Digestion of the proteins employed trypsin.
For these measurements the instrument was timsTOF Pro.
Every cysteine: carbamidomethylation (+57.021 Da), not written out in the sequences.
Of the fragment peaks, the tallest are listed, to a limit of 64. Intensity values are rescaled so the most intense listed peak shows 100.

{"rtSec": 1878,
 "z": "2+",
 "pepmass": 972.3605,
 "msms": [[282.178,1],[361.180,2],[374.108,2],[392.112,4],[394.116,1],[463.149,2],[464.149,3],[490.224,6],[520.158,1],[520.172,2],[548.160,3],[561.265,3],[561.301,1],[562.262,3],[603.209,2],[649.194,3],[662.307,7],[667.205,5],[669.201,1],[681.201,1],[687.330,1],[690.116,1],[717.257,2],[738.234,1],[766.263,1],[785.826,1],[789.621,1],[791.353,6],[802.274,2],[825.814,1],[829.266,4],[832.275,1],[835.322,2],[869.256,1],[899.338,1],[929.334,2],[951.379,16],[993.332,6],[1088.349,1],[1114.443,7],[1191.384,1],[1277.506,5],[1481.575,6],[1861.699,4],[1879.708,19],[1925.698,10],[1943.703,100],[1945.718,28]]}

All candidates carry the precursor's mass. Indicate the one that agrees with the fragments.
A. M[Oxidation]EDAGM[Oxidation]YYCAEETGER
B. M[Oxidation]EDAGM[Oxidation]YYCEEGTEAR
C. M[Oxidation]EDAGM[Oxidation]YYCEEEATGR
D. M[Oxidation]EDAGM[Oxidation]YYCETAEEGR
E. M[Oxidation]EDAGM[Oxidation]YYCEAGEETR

D
Matched fragment ions of the b and y series: 11 for A, 11 for B, 11 for C, 14 for D and 11 for E.

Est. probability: 99%
Assigned peaks: y3 (361.18), b3 (392.11), b4 (463.15), y4 (490.22), b5 (520.17), y5 (561.27), b6-CH4SO (603.21), b6-H2O (649.19), y6 (662.31), b6 (667.21), y7 (791.35), y14-NH3²⁺ (825.81), b8-CH4SO (929.33), y8 (951.38), b8 (993.33), y9 (1114.44), y10 (1277.51), y12 (1481.58), p (1943.70)